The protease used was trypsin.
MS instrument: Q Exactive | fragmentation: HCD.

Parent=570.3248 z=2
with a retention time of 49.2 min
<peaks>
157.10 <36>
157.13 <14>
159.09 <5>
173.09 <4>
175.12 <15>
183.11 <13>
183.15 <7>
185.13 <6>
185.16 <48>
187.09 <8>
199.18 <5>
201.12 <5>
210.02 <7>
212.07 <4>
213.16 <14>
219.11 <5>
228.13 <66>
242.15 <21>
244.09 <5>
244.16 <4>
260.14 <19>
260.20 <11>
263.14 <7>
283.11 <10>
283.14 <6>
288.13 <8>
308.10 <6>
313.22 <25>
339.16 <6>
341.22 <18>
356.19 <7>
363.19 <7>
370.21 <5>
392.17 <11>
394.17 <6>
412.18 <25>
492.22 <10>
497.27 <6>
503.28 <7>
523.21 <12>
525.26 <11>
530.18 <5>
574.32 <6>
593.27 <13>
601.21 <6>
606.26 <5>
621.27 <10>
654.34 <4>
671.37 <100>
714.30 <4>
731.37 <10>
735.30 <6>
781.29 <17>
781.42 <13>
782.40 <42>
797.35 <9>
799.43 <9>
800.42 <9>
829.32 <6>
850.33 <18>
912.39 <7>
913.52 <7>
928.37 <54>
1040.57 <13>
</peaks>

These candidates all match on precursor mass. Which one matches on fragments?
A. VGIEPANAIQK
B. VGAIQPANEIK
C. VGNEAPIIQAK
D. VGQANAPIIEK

Answer: B
Series b and y, matched ions: 2 for A, 9 for B, 2 for C and 3 for D.

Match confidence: confident
Ion assignments:
m/z 157.10: b2
m/z 228.13: b3
m/z 242.15: internal GAI
m/z 260.20: y2
m/z 283.14: internal PAN
m/z 313.22: a4
m/z 341.22: b4
m/z 370.21: internal GAIQ
m/z 412.18: internal PANE
m/z 503.28: y4
m/z 525.26: internal PANEI
m/z 574.32: y5
m/z 654.34: y6-NH3
m/z 671.37: y6
m/z 781.42: y7-H2O
m/z 782.40: y7-NH3
m/z 799.43: y7
m/z 1040.57: y10